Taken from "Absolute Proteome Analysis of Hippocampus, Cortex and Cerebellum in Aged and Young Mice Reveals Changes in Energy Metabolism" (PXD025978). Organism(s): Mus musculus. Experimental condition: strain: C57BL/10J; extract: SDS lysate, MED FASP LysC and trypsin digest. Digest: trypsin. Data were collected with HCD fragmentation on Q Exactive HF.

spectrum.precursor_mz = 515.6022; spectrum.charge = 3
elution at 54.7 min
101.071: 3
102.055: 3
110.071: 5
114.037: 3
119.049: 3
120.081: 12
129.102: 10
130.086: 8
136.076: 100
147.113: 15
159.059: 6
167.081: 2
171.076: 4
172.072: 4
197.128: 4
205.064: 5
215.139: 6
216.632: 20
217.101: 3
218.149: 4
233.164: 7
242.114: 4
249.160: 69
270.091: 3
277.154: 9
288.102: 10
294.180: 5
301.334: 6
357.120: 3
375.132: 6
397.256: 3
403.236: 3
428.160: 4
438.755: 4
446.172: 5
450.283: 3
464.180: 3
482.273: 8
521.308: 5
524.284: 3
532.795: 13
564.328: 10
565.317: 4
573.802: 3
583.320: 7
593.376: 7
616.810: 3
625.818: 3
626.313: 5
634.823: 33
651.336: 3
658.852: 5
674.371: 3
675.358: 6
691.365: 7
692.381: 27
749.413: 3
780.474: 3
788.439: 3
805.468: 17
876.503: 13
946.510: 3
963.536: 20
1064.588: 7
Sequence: YICTTSAIQNRFK, probability 99%
Monoisotopic mass: 1543.7817 Da
Precursor mass error: +2.0 ppm
Share of listed intensity explained: 73%
Cleavages seen: 12 of 12
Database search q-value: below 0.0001
From protein: ATP-citrate synthase (Acly, Q91V92)
Location: 18-30
Protein's organism: Mus musculus
Residues the ladder does not order: none
Annotated peaks:
y1 +K 147.11
y2 +F 294.18
y3 +R 450.28
y4 +N 564.33
y5 +Q 692.38
y6 +I 805.47
y6^2 403.24
y7 +A 876.50
y7^2 438.76
y8 +S 963.54
y8^2 482.27
y9 +T 1064.59
y9^2 532.80
y10^2 +T 583.32
y11^2 +C 634.82
y12^2 +I 691.37
b2 +YI 277.15
b11^2 626.31
y1-18 129.10
y1-17 130.09
y5-17 675.36
y6-17 788.44
y8-17 946.51
y9-17^2 524.28
y11-18^2 625.82
a2 249.16
int. CT 205.06
int. IC 217.10
Q immonium 101.07
F immonium 120.08
Y immonium 136.08